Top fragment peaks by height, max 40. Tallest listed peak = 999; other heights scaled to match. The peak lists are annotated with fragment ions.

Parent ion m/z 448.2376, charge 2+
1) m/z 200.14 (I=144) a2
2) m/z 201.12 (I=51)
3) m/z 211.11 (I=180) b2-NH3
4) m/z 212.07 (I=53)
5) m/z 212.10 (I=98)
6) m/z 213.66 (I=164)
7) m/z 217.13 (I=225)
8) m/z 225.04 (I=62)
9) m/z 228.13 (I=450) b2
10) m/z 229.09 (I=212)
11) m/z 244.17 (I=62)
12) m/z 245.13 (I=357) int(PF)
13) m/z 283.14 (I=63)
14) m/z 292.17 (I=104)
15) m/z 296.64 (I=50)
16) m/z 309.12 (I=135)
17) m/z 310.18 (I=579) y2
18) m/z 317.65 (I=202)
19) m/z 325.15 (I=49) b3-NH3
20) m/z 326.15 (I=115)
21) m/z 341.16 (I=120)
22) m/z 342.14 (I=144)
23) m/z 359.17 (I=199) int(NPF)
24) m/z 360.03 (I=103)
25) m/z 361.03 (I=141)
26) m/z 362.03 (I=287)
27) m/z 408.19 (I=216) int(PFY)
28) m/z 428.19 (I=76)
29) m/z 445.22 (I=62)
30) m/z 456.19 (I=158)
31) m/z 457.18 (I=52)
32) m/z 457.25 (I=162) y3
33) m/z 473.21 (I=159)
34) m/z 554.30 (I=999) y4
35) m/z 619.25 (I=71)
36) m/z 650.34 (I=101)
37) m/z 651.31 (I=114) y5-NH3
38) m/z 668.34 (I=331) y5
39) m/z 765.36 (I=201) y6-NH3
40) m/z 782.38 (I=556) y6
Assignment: INNPFYK
Match probability: 0.99
Next best: n/a
Mods: none | Formula: C43H62N10O11 | Backbone bonds with an ion: 5 of 6 | Neutral mass: 894.461 Da

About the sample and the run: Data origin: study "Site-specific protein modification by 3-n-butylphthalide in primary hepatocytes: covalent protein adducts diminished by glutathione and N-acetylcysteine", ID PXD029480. The sample material stems from Rattus norvegicus. Protease for the digest: trypsin. The experiment used Q Exactive HF-X as its mass spectrometer.